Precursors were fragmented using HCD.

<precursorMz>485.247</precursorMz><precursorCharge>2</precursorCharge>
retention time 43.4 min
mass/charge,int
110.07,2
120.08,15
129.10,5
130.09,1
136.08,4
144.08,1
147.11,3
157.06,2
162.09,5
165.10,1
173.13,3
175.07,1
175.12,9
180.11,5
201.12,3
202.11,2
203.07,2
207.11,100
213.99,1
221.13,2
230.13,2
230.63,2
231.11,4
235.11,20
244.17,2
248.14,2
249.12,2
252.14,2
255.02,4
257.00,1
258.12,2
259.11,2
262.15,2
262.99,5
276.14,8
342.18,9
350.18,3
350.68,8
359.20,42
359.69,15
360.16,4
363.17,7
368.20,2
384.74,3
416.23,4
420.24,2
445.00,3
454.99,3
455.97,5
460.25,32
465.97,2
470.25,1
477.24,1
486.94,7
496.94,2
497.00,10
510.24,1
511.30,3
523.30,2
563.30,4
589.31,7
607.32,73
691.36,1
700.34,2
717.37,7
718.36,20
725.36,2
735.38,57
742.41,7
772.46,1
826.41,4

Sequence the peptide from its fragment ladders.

With m/z 485.247 and charge 2+, the precursor has a neutral mass of 968.479 Da.

Reading from the C-terminal end, the y series starts at water plus a proton (19.018):
y1 175.12: +156.10 = R
y2 262.15: +87.03 = S
y3 359.20: +97.05 = P
y4 460.25: +101.05 = T
y5 607.32: +147.07 = F
y6 735.38: +128.06 = Q
From the end of the y ladder to the whole peptide (MH+): 234.11 = possibly A + Y, or F + S, or H + P (order not shown)

The b ions, taken from the N-terminus, build up from a proton (1.007):
b2 235.11: +234.10 = possibly A + Y, or F + S, or H + P (order not shown)
b3 363.17: +128.06 = Q
b4 510.24: +147.07 = F

What the steps support is [234.10]QFTPSR; they leave the rest open.

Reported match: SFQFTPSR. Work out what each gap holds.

234.10: SF, 234.100 by calculation
The whole peptide comes to 968.472 Da, against 968.479 measured.

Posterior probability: 99%
Interpreted peaks: imm(F) at 120.08, y1 at 175.12, a2 at 207.11, FT-CO internal at 221.13, y4++ at 230.63, FT-H2O internal at 231.11, b2 at 235.11, FQ-CO internal at 248.14, FT internal at 249.12, y2 at 262.15, FQ internal at 276.14, y3-NH3 at 342.18, y3 at 359.20, b3 at 363.17, y6++ at 368.20, y4 at 460.25, b4 at 510.24, y5-H2O at 589.31, y5 at 607.32, y6-H2O at 717.37, y6-NH3 at 718.36, y6 at 735.38